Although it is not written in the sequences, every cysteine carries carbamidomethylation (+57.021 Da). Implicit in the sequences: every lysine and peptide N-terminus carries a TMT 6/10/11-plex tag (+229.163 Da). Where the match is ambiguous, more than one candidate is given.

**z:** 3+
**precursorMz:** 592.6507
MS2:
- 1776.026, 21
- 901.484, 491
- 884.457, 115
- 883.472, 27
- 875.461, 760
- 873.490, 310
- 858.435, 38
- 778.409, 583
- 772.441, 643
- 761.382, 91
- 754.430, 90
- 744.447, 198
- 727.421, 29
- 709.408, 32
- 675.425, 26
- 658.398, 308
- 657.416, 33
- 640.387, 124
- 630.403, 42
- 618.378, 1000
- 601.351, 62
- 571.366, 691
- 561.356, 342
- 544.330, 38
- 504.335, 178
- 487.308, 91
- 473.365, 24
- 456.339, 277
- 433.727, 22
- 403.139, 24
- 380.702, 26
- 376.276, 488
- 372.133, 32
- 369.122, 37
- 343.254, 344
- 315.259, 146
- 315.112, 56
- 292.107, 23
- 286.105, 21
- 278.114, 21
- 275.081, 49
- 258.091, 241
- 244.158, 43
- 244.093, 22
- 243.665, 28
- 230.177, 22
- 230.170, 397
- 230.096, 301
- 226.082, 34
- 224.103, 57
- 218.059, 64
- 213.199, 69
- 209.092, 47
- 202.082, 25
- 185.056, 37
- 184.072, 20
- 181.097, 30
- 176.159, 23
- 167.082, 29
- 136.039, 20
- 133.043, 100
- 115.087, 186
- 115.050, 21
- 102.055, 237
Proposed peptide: ILDSNEPCGGQK - very strong
Molecular formula: C69[13C]8H128N18[15N]2O25S | Precursor mass error: +0.8 ppm | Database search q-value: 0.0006 | From protein: Alpha-2-macroglobulin-like protein 1 (A2ML1, A8K2U0) | Species: Homo sapiens | Residues the ladder does not order: none
Annotation:
- imm. E, 102.055
- internal GG, 115.050
- imm. C(cam), 133.043
- internal SN-18, 184.072
- internal SN, 202.082
- internal CG, 218.059
- internal NE-18, 226.082
- internal PC-28, 230.096
- cleaved tag, 230.170
- internal NE, 244.093
- y2-17^2, 244.158
- internal PC, 258.091
- internal CGG, 275.081
- internal PCG, 315.112
- a1, 315.259
- b1, 343.254
- internal PCGG, 372.133
- y1, 376.276
- internal CGGQ, 403.139
- b2, 456.339
- y2-17, 487.308
- y2, 504.335
- y3-17, 544.330
- y3, 561.356
- b3, 571.366
- y4-17, 601.351
- y4, 618.378
- a4, 630.403
- b4-18, 640.387
- b4, 658.398
- a5, 744.447
- b5-18, 754.430
- y5-17, 761.382
- b5, 772.441
- y5, 778.409
- y6-17, 858.435
- a6, 873.490
- y6, 875.461
- b6-18, 883.472
- b6-17, 884.457
- b6, 901.484

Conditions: The sample material stems from Homo sapiens. Proteins were subjected to digestion with trypsin. The instrument was Q Exactive HF-X. Note that fragments of known charge are reported as if singly charged.